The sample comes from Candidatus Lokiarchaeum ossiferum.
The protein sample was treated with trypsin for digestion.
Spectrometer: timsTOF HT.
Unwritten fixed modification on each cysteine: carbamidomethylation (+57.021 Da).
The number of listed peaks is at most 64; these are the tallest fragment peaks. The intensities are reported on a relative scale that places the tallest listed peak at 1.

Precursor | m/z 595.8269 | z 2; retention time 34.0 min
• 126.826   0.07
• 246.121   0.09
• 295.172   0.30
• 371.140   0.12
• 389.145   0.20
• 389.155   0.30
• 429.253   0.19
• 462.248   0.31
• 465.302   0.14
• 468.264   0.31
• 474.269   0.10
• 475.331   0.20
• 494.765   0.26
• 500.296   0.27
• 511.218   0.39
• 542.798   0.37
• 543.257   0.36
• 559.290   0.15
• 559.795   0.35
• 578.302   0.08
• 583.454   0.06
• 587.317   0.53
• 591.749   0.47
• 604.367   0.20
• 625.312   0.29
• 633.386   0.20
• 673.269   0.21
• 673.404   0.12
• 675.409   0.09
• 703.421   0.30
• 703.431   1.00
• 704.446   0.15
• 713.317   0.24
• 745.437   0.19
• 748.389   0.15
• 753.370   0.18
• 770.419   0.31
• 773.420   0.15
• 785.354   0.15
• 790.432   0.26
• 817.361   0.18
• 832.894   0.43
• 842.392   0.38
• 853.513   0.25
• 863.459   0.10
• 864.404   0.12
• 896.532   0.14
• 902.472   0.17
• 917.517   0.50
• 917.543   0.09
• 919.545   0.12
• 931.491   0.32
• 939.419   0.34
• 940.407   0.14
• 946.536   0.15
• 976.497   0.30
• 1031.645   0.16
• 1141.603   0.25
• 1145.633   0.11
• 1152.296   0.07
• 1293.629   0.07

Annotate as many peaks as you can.
y4 475.33 | y5 +E 604.37 | y6 +V 703.43 | y8 +DV 917.54 | b3 +CLD 389.15 | b3-18 371.14 | b7-18 785.35 | prec-17^2 587.32

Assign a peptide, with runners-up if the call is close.
CLDVVESLKK
Probability correct: 0.95

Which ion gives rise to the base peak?
It is y6 at m/z 703.431: the last 6 residues (VESLKK), charge 1+.

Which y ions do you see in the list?
y4, y5, y6 and y8.

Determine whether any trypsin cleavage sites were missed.
1, located after K9.

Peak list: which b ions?
b3.